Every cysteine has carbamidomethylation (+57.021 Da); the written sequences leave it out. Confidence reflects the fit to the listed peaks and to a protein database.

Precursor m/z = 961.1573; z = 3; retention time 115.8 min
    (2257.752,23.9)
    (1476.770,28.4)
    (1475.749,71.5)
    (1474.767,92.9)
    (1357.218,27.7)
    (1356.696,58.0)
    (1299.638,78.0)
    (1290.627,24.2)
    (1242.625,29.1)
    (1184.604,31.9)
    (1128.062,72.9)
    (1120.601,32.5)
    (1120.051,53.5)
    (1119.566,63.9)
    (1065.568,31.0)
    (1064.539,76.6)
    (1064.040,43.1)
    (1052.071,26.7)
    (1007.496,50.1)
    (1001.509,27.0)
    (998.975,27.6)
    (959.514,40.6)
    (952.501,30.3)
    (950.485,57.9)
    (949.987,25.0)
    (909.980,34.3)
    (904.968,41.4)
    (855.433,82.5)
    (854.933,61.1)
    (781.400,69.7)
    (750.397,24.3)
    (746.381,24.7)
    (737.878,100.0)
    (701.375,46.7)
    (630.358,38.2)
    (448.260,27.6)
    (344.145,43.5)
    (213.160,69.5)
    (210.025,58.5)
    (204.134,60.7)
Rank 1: GILDDLQLDSTAHTAKQDTVELQNQK, 0.90
Modified residues: none; Theoretical neutral mass: 2880.4465 Da; Bond coverage: 10 of 25; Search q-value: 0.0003; Protein match: Centrosome-associated protein 350 (CEP350, Q5VT06); Location: 530-555; Taxon: Homo sapiens; Observed mass: 2880.450 Da
Ions assigned:
    (2257.752,23.9) (none)
    (1476.770,28.4) (none)
    (1475.749,71.5) (none)
    (1474.767,92.9) (none)
    (1357.218,27.7) (none)
    (1356.696,58.0) (none)
    (1299.638,78.0) (y(23)++)
    (1290.627,24.2) (y(23)-H2O++)
    (1242.625,29.1) (b(12)+)
    (1184.604,31.9) (y(21)++)
    (1128.062,72.9) (y(20)++)
    (1120.601,32.5) (none)
    (1120.051,53.5) (none)
    (1119.566,63.9) (y(20)-NH3++)
    (1065.568,31.0) (none)
    (1064.539,76.6) (y(19)++ M+1)
    (1064.040,43.1) (y(19)++)
    (1052.071,26.7) (none)
    (1007.496,50.1) (y(18)++)
    (1001.509,27.0) (none)
    (998.975,27.6) (y(18)-NH3++)
    (959.514,40.6) (y(8)+)
    (952.501,30.3) (none)
    (950.485,57.9) (none)
    (949.987,25.0) (y(17)++)
    (909.980,34.3) (none)
    (904.968,41.4) (none)
    (855.433,82.5) (none)
    (854.933,61.1) (none)
    (781.400,69.7) (none)
    (750.397,24.3) (none)
    (746.381,24.7) (none)
    (737.878,100.0) (none)
    (701.375,46.7) (y(12)++)
    (630.358,38.2) (y(5)+)
    (448.260,27.6) (none)
    (344.145,43.5) (int(LDD))
    (213.160,69.5) (none)
    (210.025,58.5) (none)
    (204.134,60.7) (none)

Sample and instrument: Organisms in this study: Homo sapiens and Mus musculus. The peptides result from digestion with trypsin. Measurements were performed with Q Exactive as the instrument.